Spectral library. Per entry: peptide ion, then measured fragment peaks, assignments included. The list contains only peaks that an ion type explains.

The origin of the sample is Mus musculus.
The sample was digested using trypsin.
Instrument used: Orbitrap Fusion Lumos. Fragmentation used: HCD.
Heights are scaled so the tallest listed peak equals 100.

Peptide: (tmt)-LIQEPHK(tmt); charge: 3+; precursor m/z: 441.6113
```
207.124/8 internal-PH-CO
230.170/66 tag ion
235.119/14 internal-PH
242.150/3 internal-IQ
257.171/66 y(2)²⁺
258.109/2 internal-QE
305.697/15 y(3)²⁺
315.259/20 a(1)
343.254/66 b(1)
359.250/3 y(1)-NH3
361.214/5 y(4)-H2O²⁺
376.276/100 y(1)
425.243/2 y(5)-H2O²⁺
428.343/11 a(2)
435.608/4 parent-H2O³⁺
456.338/79 b(2)
495.324/2 y(2)-H2O
513.335/57 y(2)
556.402/12 a(3)
584.397/61 b(3)
610.387/32 y(3)
685.444/18 a(4)
696.412/2 b(4)-NH3
713.439/39 b(4)
721.419/5 y(4)-H2O
739.431/3 y(4)
810.493/2 b(5)
850.461/2 y(5)-NH3
```
Match probability: 99%

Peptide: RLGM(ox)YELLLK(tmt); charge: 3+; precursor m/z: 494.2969
```
136.076/32 Y immonium
230.170/23 tag ion
237.628/4 b(4)²⁺
293.113/4 internal-YE
327.214/14 b(3)
376.276/100 y(1)
410.251/6 b(4)-CH4SO
474.249/32 b(4)
489.360/91 y(2)
573.315/6 b(5)-CH4SO
602.444/31 y(3)
609.318/16 a(5)
637.313/22 b(5)
702.357/37 b(6)-CH4SO
715.528/12 y(4)
738.361/14 a(6)
766.355/52 b(6)
815.441/14 b(7)-CH4SO
851.444/15 a(7)
879.439/18 b(7)
928.524/4 b(8)-CH4SO
964.526/5 a(8)
992.524/5 b(8)
```
Match probability: 99%

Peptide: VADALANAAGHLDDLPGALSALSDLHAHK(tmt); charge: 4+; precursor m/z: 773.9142
```
143.118/30 a(2)
155.081/20 internal-PG
171.113/25 b(2)
187.071/11 internal-AD
195.088/8 internal-GH
209.103/9 internal-HA
226.119/43 internal-PGA
230.170/22 tag ion
251.150/11 internal-HL
258.109/22 internal-ADA
286.140/51 b(3)
300.156/11 internal-DAL
329.182/8 a(4)
339.203/11 internal-LPGA
357.177/16 b(4)
361.220/21 y(4)²⁺
366.177/13 internal-HLD
371.193/15 internal-ADAL
376.276/61 y(1)
417.762/19 y(5)²⁺
470.261/8 b(5)
481.205/11 internal-HLDD
513.335/98 y(2)
518.791/14 y(7)²⁺
575.333/12 y(8)²⁺
584.372/100 y(3)
610.852/17 y(9)²⁺
654.368/35 y(10)²⁺
710.910/20 y(11)²⁺
721.431/59 y(4)
814.460/8 y(14)-H2O²⁺
823.466/62 y(14)²⁺
834.515/29 y(5)
949.542/20 y(6)
1036.574/53 y(7)
1149.657/23 y(8)
1220.696/15 y(9)
1307.728/25 y(10)
1334.635/26 b(14)
1420.812/11 y(11)
1447.718/14 b(15)
1645.922/12 y(14)
```
Match probability: 99%

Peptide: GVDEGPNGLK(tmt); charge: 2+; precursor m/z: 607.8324
```
155.082/4 internal-GP
157.097/15 b(2)
184.108/3 internal-PN-CO
187.071/3 internal-EG
212.103/10 internal-PN
215.103/3 internal-VD
217.082/6 internal-DE-CO
230.170/16 tag ion
245.077/17 internal-DE
254.114/2 b(3)-H2O
269.125/10 internal-GPN
272.124/20 b(3)
284.088/3 internal-DEG-H2O
302.098/12 internal-DEG
326.146/3 internal-GPNG
370.729/8 y(5)-NH3²⁺
376.276/100 y(1)
379.242/13 y(5)²⁺
399.240/7 y(6)-NH3²⁺
407.753/4 y(6)²⁺
489.360/34 y(2)
528.371/2 y(3)-H2O
546.382/84 y(3)
643.398/18 y(4)-NH3
660.424/43 y(4)
740.451/11 y(5)-NH3
757.477/56 y(5)
797.472/8 y(6)-NH3
814.498/55 y(6)
925.529/5 y(7)-H2O
943.540/5 y(7)
1058.568/7 y(8)
```
Match probability: 99%

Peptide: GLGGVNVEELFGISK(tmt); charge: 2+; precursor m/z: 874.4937
```
120.081/10 F immonium
143.118/10 a(2)
171.113/4 b(2)
183.113/7 internal-IS-H2O
186.124/13 internal-VN-CO
201.123/4 internal-IS
214.119/22 internal-VN
228.134/5 b(3)
229.118/4 internal-VE
230.170/47 tag ion
257.161/6 a(4)
259.092/6 internal-EE
271.140/17 internal-GVN
285.156/10 b(4)
328.162/9 internal-GGVN
343.162/5 internal-NVE
356.229/17 a(5)
358.161/4 internal-VEE
372.176/4 internal-EEL
376.276/54 y(1)
384.224/4 b(5)
463.308/96 y(2)
472.204/8 internal-NVEE
481.241/24 b(6)-NH3
576.392/24 y(3)
580.310/13 b(7)-NH3
597.336/6 b(7)
633.413/100 y(4)
762.469/4 y(5)-H2O
780.482/96 y(5)
893.565/55 y(6)
1004.597/10 y(7)-H2O
1022.608/38 y(7)
1133.639/13 y(8)-H2O
1151.651/60 y(8)
1250.719/17 y(9)
1364.761/17 y(10)
```
Match probability: 99%

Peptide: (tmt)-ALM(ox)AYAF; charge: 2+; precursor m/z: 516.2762
```
120.081/34 F immonium
136.076/100 Y immonium
166.086/37 y(1)
207.113/8 internal-AY-CO
230.170/8 tag ion
235.108/2 internal-AY
237.123/8 y(2)
273.212/4 a(1)
301.207/13 b(1)
386.297/4 a(2)
414.291/65 b(2)
497.329/21 b(3)-CH4SO
561.327/61 b(3)
568.365/25 b(4)-CH4SO
604.369/17 a(4)
632.364/52 b(4)
731.429/6 b(5)-CH4SO
767.432/4 a(5)
795.426/4 b(5)
```
Match probability: 99%